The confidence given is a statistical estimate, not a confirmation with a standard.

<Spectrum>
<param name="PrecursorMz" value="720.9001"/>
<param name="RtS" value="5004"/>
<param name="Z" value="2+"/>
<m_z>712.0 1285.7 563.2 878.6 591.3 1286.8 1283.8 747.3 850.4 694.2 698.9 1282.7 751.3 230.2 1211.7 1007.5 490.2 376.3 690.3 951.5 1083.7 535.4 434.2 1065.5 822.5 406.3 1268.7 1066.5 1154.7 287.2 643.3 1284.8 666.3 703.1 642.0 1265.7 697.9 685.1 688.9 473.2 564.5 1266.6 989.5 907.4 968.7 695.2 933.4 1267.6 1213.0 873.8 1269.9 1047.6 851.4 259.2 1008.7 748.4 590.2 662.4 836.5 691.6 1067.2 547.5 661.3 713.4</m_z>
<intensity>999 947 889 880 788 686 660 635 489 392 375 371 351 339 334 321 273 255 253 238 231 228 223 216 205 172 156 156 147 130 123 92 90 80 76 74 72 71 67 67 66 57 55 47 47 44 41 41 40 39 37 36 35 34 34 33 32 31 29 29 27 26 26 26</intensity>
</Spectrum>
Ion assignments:
a1: 259.2
b1: 287.2
y1: 376.3
a2: 406.3
b2: 434.2
y2-NH3: 473.2
y2: 490.2
a3: 535.4
b3: 563.2
y3: 591.3
a4: 666.3
y4: 690.3
b4: 694.2
b4 13C: 695.2
p-H2O^2: 712.0
y5: 747.3
y5 13C: 748.4
b5: 751.3
b6: 850.4
b6 13C: 851.4
y6: 878.6
b7-H2O: 933.4
b7: 951.5
y7-H2O: 989.5
y7: 1007.5
b8-H2O: 1047.6
b8: 1065.5
b8 13C: 1066.5
y8: 1154.7
Sequence: [+229.1629]-GFEMGVTNK[+229.1629]
Reliability: 99%
Formula: C58[13C]8H107N13[15N]2O18S; Calculated monoisotopic mass: 1439.7848 Da; Error: +0.6 ppm; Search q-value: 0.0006; From protein: DNA helicase (PAPYR_5678, A0ABQ8ULA4); Organism: Paratrimastix pyriformis; Termini: one end was not made by the enzyme; Order taken from the database: none

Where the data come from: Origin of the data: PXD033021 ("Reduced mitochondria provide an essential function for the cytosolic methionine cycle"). Species: Paratrimastix pyriformis. Conditions of this sample: material: cells; tmt channels: differential centrifugation subcellular fractions (LOPIT). Digested with trypsin. MS2 spectra: CID, acquired on Orbitrap Fusion. Fragments were measured at unit resolution, so match them within 0.5 m/z.